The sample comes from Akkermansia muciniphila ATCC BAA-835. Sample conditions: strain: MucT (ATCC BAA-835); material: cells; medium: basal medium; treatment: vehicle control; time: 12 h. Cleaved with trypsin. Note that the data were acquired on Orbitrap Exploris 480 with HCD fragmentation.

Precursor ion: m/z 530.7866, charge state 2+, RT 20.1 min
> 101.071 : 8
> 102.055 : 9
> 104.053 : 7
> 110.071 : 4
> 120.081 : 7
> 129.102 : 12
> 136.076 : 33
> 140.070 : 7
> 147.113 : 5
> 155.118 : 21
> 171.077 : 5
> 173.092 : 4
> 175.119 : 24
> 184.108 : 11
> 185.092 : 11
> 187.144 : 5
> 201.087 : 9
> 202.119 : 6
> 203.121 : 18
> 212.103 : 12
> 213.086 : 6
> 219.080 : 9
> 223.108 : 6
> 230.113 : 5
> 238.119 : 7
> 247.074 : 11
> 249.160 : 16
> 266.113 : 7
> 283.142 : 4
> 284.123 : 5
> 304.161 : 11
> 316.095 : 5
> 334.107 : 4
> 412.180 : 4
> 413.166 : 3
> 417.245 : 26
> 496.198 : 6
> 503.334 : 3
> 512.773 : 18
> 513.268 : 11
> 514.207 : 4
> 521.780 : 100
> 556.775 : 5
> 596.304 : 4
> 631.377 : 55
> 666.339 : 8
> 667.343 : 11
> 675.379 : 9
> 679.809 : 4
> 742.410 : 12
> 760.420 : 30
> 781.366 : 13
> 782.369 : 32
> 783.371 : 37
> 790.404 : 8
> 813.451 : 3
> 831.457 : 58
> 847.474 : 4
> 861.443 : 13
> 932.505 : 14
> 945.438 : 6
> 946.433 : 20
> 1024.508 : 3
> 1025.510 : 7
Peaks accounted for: 101.071 -> a1 | 102.055 -> imm. E | 173.092 -> int(TA) | 175.119 -> y1 | 201.087 -> int(AE) | 202.119 -> a2 | 212.103 -> b2-H2O | 213.086 -> b2-NH3 | 230.113 -> b2 | 283.142 -> b3-H2O | 284.123 -> b3-NH3 | 304.161 -> y2 | 412.180 -> b4-H2O | 413.166 -> b4-NH3 | 417.245 -> y3 | 521.780 -> prec-H2O++ | 631.377 -> y5 | 742.410 -> y6-H2O | 760.420 -> y6 | 813.451 -> y7-H2O | 831.457 -> y7 | 932.505 -> y8
Putative peptide: QTAETLLER
Match probability: 0.99
Other candidates: none
Modified residues: none; Molecular formula: C44H77N13O17; Theoretical neutral mass: 1059.5560 Da; Mass error: +2.5 ppm; Bonds covered: 7 of 8; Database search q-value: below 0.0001; Protein match: PpiC-type peptidyl-prolyl cis-trans isomerase (Amuc_0167, B2ULW7); Residues: 230-238; Species: Akkermansia muciniphila; Order taken from the database: T5-L6
Probably mixed in: VMDMSYADGDRISK/3 at m/z 529.91, with 147.113 -> y1 | 675.379 -> y6 | 790.404 -> y7 | 861.443 -> y8 | 1024.508 -> y9